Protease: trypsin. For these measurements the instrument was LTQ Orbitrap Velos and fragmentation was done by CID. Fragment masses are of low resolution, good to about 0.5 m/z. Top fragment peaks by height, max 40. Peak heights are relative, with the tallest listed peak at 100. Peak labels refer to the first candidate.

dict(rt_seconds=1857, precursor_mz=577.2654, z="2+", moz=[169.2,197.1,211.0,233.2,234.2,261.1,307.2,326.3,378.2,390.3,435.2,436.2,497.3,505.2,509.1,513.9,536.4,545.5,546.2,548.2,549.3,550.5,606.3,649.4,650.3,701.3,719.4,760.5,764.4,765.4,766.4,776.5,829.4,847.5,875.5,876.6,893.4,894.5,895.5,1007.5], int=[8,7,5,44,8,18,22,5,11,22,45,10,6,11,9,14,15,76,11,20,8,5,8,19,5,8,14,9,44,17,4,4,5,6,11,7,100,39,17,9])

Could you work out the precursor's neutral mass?
Neutral mass = 2 × (m/z − 1.00728) = 1152.516 Da.

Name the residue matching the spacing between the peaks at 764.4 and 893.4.
Gap of 129.0 observed, consistent with residue mass 129.0 for glutamate (E).

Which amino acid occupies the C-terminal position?
Lysine, symbol K.

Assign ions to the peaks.
307.2 -> y2 +C[Carbamidomethyl]K | 378.2 -> y3 +A | 435.2 -> y4 +G | 548.2 -> y5 +L | 649.4 -> y6 +T | 764.4 -> y7 +D | 893.4 -> y8 +E | 261.1 -> b2 +M[Oxidation]I | 390.3 -> b3 +E | 505.2 -> b4 +D | 606.3 -> b5 +T | 719.4 -> b6 +L | 776.5 -> b7 +G | 847.5 -> b8 +A | 1007.5 -> b9 +C[Carbamidomethyl] | 875.5 -> y8-H2O | 701.3 -> b6-H2O | 829.4 -> b8-H2O | 233.2 -> a2 | 436.2 -> y4 M+1 | 549.3 -> y5 M+1 | 650.3 -> y6 M+1 | 765.4 -> y7 M+1 | 876.6 -> y8-H2O M+1 | 894.5 -> y8 M+1

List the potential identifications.
M[Oxidation]IEDTLGAC[Carbamidomethyl]K
Estimated confidence: confident
Not ruled out: -